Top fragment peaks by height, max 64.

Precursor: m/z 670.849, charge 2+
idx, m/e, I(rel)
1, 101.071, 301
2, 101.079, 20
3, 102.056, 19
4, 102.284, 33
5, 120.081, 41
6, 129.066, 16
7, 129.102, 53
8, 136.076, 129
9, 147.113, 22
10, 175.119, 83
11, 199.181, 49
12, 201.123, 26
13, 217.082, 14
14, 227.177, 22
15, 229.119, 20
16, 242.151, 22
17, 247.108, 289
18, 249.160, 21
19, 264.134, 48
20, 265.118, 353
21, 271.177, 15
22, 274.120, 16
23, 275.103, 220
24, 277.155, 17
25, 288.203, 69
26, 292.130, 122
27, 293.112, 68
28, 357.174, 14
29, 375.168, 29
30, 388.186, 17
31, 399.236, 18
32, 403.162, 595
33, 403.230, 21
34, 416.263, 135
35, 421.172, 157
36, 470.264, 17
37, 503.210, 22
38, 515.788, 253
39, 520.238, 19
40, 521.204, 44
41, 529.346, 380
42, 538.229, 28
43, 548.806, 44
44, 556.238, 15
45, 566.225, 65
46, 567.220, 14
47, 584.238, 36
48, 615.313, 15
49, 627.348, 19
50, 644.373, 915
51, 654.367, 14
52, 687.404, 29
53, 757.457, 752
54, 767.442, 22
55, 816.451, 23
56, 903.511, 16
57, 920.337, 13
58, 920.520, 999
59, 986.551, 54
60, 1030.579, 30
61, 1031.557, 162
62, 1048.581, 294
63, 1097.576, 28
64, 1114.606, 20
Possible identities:
* EYQYIDLQLR (0.99)
Elemental formula: C61H93N15O19
Matched intensity: 86%
Bonds covered: 8 of 9
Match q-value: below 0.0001
Protein match: Alpha-2-macroglobulin domain protein (Celly_1124, F0RFK4)
Species: Cellulophaga lytica
Fragment matches:
| m/z | ion |
|---|---|
| 101.07 | imm Q |
| 102.06 | a1 |
| 136.08 | imm Y |
| 175.12 | y1 |
| 201.12 | ID-CO internal |
| 229.12 | ID internal |
| 242.15 | LQ internal |
| 249.16 | YI-CO internal |
| 264.13 | YQ-CO internal |
| 265.12 | a2 |
| 271.18 | y2-NH3 |
| 275.10 | b2-H2O |
| 277.16 | YI internal |
| 288.20 | y2 |
| 292.13 | YQ internal |
| 293.11 | b2 |
| 357.17 | DLQ internal |
| 399.24 | y3-NH3 |
| 403.16 | b3-H2O |
| 416.26 | y3 |
| 421.17 | b3 |
| 470.26 | IDLQ internal |
| 515.79 | y8-H2O²⁺ |
| 520.24 | QYID internal |
| 529.35 | y4 |
| 556.24 | a4 |
| 566.23 | b4-H2O |
| 584.24 | b4 |
| 627.35 | y5-NH3 |
| 644.37 | y5 |
| 757.46 | y6 |
| 920.52 | y7 |
| 1031.56 | y8-NH3 |
| 1048.58 | y8 |
Looks chimeric with: ILQGLEALEVQK (2+, m/z 670.89): y1 147.11, b2 227.18, y6 687.40, y7 816.45, y9 986.55, y10 1114.61

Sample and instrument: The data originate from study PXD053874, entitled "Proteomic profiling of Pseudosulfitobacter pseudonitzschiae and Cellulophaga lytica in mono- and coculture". Species listed for the study: Cellulophaga lytica and Pseudosulfitobacter pseudonitzschiae. Recorded for this sample: material: cells from agar colonies; medium: RMAR agar (1.2% agar). Protein cleavage by trypsin. The instrument was Orbitrap Exploris 480, and the fragmentation method was HCD.